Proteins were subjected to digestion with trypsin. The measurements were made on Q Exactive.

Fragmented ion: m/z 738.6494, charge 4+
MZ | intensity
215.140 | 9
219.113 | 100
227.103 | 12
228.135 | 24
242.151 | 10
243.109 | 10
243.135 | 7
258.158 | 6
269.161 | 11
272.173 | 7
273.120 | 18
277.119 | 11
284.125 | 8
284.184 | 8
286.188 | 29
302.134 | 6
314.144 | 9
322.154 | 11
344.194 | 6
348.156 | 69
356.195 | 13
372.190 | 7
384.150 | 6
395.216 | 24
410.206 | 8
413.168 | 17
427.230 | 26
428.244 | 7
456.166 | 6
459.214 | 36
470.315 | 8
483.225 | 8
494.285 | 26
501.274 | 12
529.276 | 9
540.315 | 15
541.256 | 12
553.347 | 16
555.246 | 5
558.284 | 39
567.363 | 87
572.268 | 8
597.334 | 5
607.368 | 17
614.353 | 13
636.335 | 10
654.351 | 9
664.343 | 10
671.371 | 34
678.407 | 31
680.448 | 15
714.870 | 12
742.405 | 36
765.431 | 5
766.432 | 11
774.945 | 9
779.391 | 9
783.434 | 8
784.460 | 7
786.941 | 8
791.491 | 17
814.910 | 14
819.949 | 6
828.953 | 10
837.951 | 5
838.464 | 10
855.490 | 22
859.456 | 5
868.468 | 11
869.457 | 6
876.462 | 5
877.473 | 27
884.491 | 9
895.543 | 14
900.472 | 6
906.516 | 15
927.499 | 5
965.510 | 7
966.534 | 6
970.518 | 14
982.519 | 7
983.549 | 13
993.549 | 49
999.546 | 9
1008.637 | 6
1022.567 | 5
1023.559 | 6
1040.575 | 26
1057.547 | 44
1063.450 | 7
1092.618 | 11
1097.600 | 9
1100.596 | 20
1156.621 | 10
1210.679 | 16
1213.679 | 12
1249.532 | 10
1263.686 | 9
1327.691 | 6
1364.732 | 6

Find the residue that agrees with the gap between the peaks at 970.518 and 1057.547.
The two peaks differ by 87.029; this matches serine (S), residue mass 87.032.

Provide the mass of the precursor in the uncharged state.
Mass (neutral) 2950.568 Da, computed as (m/z − 1.00728) × 4.

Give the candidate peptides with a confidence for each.
INQALKDTVGIGIAETGNVSDIAIVHM(+15.99)R 99%

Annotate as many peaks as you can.
228.135 (b2); 242.151 (GIA internal); 258.158 (y2-CH4SO); 273.120 (TGN internal); 284.125 (AET-H2O internal); 302.134 (AET internal); 314.144 (NQA internal); 322.154 (y2); 356.195 (b3); 372.190 (TGNV internal); 395.216 (y3-CH4SO); 410.206 (b4-NH3); 427.230 (b4); 428.244 (y7++); 459.214 (y3); 494.285 (y4-CH4SO); 529.276 (y9++); 540.315 (b5); 541.256 (y4-NH3); 558.284 (y4); 597.334 (b12-NH3++); 607.368 (y5-CH4SO); 664.343 (y12++); 671.371 (y5); 678.407 (y6-CH4SO); 714.870 (y13++); 742.405 (y6); 765.431 (b7-H2O); 779.391 (y14++); 783.434 (b7); 791.491 (y7-CH4SO); 814.910 (y15++); 838.464 (y7-NH3); 855.490 (y7); 877.473 (b26+++); 884.491 (b8); 906.516 (y8-CH4SO); 966.534 (b9-NH3); 970.518 (y8); 982.519 (b20-H2O++); 983.549 (b9); 993.549 (y9-CH4SO); 1022.567 (b10-H2O); 1023.559 (b10-NH3); 1040.575 (b10); 1057.547 (y9); 1092.618 (y10-CH4SO); 1156.621 (y10); 1210.679 (b12); 1263.686 (y12-CH4SO); 1327.691 (y12); 1364.732 (y13-CH4SO)

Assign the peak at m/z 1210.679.
The peak at m/z 1210.679 is b12: the first 12 residues (INQALKDTVGIG), charge 1+.